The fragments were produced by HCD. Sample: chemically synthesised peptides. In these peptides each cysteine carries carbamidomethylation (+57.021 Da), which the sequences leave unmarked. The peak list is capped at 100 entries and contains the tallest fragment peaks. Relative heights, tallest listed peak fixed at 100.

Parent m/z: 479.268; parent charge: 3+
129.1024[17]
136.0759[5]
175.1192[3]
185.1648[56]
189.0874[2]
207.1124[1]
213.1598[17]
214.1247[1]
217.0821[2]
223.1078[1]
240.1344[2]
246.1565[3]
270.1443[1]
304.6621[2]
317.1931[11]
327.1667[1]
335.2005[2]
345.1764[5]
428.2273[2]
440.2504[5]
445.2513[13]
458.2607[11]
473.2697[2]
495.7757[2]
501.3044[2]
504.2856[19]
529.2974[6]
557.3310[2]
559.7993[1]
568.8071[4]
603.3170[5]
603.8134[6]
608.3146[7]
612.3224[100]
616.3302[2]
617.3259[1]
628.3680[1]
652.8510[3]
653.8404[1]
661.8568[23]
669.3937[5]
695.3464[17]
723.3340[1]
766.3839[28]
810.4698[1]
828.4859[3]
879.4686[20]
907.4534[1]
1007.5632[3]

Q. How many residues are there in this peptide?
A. Residues: 13.

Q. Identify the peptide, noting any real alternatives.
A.
1. LVSEKLASYQAAR: very high, 99%

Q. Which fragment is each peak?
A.
imm(Y)	136.0759
y1	175.1192
a2	185.1648
internal SE-CO	189.0874
b2	213.1598
internal SE	217.0821
y2	246.1565
y5(2+)	304.6621
y3	317.1931
internal SEK-H2O	327.1667
internal SEK	345.1764
y4-NH3	428.2273
y4	445.2513
internal SEKL	458.2607
precursor-H2O(3+)	473.2697
y9-NH3(2+)	495.7757
y9(2+)	504.2856
b5	557.3310
y10-H2O(2+)	559.7993
y10(2+)	568.8071
y11-H2O(2+)	603.3170
y11-NH3(2+)	603.8134
y5	608.3146
y11(2+)	612.3224
y12-H2O(2+)	652.8510
y12(2+)	661.8568
y6	695.3464
y7	766.3839
b8-H2O	810.4698
b8	828.4859
y8	879.4686
y9	1007.5632

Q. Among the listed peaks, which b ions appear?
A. b2, b5 and b8.